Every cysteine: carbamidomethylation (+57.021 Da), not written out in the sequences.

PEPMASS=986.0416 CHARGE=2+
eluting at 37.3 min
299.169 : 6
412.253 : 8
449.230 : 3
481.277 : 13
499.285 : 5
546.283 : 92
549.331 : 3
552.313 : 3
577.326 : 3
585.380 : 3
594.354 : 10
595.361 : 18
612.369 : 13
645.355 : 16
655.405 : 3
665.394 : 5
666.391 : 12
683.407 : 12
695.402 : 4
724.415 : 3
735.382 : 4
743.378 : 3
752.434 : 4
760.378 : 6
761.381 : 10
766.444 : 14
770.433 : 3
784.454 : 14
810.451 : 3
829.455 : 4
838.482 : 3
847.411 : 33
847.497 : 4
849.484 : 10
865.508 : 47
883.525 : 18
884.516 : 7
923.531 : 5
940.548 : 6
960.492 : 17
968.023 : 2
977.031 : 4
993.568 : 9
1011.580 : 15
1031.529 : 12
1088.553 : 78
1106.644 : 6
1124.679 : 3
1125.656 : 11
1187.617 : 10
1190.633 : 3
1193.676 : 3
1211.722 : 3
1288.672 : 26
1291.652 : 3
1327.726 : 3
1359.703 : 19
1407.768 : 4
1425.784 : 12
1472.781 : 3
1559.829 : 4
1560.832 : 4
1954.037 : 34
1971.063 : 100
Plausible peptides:
1. ANLISIATVGALSDVPSNTK (99%)
Mods: none
Molecular formula: C85H147N23O30
Precursor mass error: +0.1 ppm
Share of listed intensity explained: 79%
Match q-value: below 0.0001
From protein: Uncharacterized protein (PDIGIT_LOCUS3147, A0A9W4XM44)
Residues: 420-439
Organism: Periconia digitata
Residues the ladder does not order: A1-L3, S17-K20
Peak annotations: y4 (449.230), y5 +P (546.283), y6 +V (645.355), y7 +D (760.378), y8 +S (847.411), y9 +L (960.492), y10 +A (1031.529), y11 +G (1088.553), y12 +V (1187.617), y13 +T (1288.672), y14 +A (1359.703), y15 +I (1472.781), y16 +S (1559.829), b3 +ANL (299.169), b4 +I (412.253), b5 +S (499.285), b6 +I (612.369), b7 +A (683.407), b8 +T (784.454), b9 +V (883.525), b10 +G (940.548), b11 +A (1011.580), b12 +L (1124.679), b15 +SDV (1425.784), b5-18 (481.277), b6-18 (594.354), b7-18 (665.394), b8-18 (766.444), b9-18 (865.508), b11-18 (993.568), b12-18 (1106.644), b13-18 (1193.676), b15-18 (1407.768), precursor-18^2+ (977.031), precursor (1971.063), y16 13C (1560.832)

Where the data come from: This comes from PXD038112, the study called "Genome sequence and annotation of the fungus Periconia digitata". The sample was taken from Periconia digitata. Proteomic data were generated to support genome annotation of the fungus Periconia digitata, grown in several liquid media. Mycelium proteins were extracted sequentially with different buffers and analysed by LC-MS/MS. The sample: strain: Y3 (CNCM I-4278); material: mycelium. Protein cleavage by trypsin. Run on timsTOF Pro.